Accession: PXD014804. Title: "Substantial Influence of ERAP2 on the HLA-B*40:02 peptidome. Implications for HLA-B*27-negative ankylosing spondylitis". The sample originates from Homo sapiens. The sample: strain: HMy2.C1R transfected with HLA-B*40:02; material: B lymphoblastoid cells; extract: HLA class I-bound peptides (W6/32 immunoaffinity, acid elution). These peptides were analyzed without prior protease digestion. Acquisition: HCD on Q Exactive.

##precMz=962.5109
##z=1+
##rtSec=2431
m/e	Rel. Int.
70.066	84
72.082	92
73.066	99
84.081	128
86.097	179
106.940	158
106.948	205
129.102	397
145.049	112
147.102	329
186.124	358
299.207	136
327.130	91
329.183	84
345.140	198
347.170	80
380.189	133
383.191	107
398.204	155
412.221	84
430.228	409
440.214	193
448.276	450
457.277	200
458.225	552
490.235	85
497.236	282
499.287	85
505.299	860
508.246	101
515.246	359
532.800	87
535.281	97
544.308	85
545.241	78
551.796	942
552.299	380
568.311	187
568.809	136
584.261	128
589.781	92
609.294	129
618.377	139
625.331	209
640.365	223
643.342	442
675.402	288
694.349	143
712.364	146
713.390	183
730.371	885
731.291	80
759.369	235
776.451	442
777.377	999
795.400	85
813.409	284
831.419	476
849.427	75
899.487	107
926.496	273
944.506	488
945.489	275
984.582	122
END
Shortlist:
1. GETGLGKSTL [45%]
2. GETGIGKSTL [45%]
Peak annotations, assuming the first: {"y4": 448.276, "y5 +G": 505.299, "y6 +L": 618.377, "y7 +G": 675.402, "y8 +T": 776.451, "b4": 345.140, "b5 +L": 458.225, "b6 +G": 515.246, "b7 +K": 643.342, "b8 +S": 730.371, "b9 +T": 831.419, "b5-H2O": 440.214, "b6-H2O": 497.236, "b7-H2O": 625.331, "b8-H2O": 712.364, "b9-H2O": 813.409, "a5": 430.228, "prec-H2O": 944.506, "prec-NH3": 945.489, "internal-GK": 186.124, "internal-LGK": 299.207, "internal-TGLG": 329.183, "imm K-NH3": 84.081, "imm L/I": 86.097}